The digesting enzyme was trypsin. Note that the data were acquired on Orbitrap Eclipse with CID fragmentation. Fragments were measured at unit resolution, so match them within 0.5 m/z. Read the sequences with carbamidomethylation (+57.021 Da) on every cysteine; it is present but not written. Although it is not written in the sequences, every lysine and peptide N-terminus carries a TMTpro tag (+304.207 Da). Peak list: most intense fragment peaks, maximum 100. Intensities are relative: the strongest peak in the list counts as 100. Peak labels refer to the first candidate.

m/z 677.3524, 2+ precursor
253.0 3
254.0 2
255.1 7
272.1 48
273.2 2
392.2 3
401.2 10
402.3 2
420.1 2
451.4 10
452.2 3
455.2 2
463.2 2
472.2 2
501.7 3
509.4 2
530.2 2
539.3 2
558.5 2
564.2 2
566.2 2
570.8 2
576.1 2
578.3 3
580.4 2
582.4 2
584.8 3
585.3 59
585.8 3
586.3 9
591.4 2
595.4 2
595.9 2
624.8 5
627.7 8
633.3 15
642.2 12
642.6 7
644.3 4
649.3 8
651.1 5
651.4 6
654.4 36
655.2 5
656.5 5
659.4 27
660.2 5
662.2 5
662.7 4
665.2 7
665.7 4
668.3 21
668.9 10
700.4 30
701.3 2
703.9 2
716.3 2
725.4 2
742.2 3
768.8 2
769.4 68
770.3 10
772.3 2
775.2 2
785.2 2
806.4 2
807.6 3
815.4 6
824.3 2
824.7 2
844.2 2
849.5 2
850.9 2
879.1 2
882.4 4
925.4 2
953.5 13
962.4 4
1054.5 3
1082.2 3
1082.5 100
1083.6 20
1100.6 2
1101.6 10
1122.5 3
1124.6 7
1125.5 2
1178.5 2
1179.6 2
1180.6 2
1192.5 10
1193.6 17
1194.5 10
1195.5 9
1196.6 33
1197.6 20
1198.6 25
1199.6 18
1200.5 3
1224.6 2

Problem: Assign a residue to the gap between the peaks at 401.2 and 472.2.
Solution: Measured gap 71.0 versus residue mass 71.0: a match to alanine (A).

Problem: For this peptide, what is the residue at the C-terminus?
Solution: R, arginine.

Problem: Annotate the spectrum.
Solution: {"255.1": "y(2)-NH3", "272.1": "y(2)", "392.2": "b(1)", "401.2": "y(3)", "402.3": "y(3)+i", "472.2": "y(4)", "539.3": "b(2)", "585.3": "y(5)", "654.4": "b(3)", "655.2": "b(3)+i", "668.3": "precursor-H2O^2", "700.4": "y(6)", "701.3": "y(6)+i", "769.4": "b(4)", "770.3": "b(4)+i", "815.4": "y(7)", "882.4": "b(5)", "953.5": "b(6)", "962.4": "y(8)", "1054.5": "a(7)", "1082.5": "b(7)", "1083.6": "b(7)+i"}

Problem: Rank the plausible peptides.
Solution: SFDDLAEPR - 99%